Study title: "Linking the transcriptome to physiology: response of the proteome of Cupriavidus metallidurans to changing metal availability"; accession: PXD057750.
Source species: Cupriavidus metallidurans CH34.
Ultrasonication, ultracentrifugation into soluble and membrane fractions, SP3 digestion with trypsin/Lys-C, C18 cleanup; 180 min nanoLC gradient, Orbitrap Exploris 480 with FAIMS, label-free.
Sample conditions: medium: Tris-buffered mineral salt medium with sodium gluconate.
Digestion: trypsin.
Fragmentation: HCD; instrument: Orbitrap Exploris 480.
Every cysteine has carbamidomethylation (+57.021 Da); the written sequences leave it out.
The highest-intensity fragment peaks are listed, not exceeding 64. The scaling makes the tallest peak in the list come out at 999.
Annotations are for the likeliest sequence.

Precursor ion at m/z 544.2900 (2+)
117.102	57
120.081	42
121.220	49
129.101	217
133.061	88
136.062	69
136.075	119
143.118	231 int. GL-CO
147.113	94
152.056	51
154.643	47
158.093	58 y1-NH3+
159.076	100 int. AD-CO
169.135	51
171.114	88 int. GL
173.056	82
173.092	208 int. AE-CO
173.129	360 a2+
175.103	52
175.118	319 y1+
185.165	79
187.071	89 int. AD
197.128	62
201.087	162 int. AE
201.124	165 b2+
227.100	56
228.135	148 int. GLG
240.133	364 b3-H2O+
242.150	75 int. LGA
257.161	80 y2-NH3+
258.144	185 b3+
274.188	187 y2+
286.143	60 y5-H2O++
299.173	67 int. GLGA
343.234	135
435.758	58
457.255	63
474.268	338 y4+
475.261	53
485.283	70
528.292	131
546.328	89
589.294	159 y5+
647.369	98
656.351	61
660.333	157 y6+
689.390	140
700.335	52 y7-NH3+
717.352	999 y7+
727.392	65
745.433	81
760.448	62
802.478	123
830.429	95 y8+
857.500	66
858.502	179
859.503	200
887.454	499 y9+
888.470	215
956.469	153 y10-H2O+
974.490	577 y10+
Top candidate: ISGLGADAEVR (confident)
PTMs: none
Monoisotopic mass: 1086.5669 Da
Mass error: -1.4 ppm
Share of listed intensity explained: 66%
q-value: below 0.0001
Protein match: ATP synthase subunit alpha (atpA, Q1LHK8)
Protein positions: 16-26
Observed mass: 1086.565 Da